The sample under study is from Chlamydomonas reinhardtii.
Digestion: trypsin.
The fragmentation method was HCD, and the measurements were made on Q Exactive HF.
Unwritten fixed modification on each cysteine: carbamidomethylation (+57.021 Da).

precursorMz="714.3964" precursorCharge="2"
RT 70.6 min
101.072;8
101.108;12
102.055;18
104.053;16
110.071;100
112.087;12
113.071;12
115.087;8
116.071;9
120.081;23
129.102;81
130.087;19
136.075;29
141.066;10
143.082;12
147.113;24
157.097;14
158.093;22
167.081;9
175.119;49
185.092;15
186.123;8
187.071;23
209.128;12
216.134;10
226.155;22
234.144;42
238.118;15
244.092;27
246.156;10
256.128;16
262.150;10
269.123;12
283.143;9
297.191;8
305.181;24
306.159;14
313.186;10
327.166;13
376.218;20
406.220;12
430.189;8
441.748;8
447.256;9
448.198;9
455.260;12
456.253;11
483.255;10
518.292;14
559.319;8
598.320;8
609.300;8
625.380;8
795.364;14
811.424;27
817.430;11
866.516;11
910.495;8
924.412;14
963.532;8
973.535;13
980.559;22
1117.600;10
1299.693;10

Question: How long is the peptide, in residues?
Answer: The peptide is 16 residues long.

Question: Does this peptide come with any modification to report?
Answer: No modification to report.

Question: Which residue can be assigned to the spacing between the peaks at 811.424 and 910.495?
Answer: Gap 99.071: valine (V), residue mass 99.068.

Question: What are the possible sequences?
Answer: KPSAAGVEAVAAAASK
ID confidence: confident, 99%

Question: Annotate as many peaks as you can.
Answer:
101.108: a1
102.055: immonium E
129.102: y1-H2O
130.087: y1-NH3
147.113: y1
209.128: b2-NH3
216.134: y2-H2O
226.155: b2
234.144: y2
238.118: internal-PSA-H2O
256.128: internal-PSA
305.181: y3
313.186: b3
327.166: internal-PSAA
376.218: y4
406.220: b9^2
447.256: y5
455.260: b5
483.255: internal-PSAAGV
518.292: y6
811.424: b9
817.430: y9
910.495: b10
963.532: b11-H2O
973.535: y11
1299.693: y15

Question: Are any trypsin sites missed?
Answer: No.